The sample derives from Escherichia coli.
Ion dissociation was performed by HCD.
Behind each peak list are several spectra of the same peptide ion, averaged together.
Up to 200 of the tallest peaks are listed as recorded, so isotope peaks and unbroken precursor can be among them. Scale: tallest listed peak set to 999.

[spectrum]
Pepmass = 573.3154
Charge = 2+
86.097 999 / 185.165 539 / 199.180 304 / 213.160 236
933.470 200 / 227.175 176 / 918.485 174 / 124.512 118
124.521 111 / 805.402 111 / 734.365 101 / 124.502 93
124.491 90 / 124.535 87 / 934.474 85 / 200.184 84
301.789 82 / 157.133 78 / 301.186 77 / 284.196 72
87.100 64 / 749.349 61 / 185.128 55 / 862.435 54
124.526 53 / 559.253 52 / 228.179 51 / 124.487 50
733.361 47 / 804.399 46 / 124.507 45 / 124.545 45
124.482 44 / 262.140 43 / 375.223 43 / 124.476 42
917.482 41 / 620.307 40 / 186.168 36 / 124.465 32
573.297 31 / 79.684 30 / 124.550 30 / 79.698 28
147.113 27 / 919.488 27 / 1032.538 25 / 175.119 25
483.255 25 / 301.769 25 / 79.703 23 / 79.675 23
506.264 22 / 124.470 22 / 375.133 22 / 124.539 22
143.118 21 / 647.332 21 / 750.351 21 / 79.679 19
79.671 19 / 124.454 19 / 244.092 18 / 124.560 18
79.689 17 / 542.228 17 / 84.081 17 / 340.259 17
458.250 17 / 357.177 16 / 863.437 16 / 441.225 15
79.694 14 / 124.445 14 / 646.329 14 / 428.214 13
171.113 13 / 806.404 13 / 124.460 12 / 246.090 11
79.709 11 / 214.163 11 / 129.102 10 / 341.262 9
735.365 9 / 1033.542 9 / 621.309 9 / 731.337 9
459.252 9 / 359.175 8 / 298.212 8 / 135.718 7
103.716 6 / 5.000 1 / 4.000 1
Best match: IVALENMIDK (99%)
Elemental formula: C50H88N12O16S
Monoisotopic mass: 1144.6162 Da
Matched intensity: 51%
Bond coverage: 9 of 9
Order taken from the database: none
Annotation:
- y1, 147.113
- y2, 262.140
- y3, 375.223
- y4, 506.264
- y5, 620.307
- y6, 749.349
- y7, 862.435
- y8, 933.470
- y9, 1032.538
- b2, 213.160
- b3, 284.196
- y1-H2O, 129.102
- y6-H2O, 731.337
- a2, 185.165
- int(VA-CO), 143.118
- int(AL-CO), 157.133
- int(VA), 171.113
- int(AL), 185.128
- int(EN), 244.092
- int(NM), 246.090
- int(LEN), 357.177
- int(NMI), 359.175
- int(ENM), 375.133
- int(ALEN), 428.214
- imm. K-NH3, 84.081
- imm. L/I, 86.097
- imm. L/I+i, 87.100
- a2+i, 186.168
- b2+i, 214.163
- y5+i, 621.309
- y6+i, 750.351
- y7+i, 863.437
- y8+i, 934.474
- y9+i, 1033.542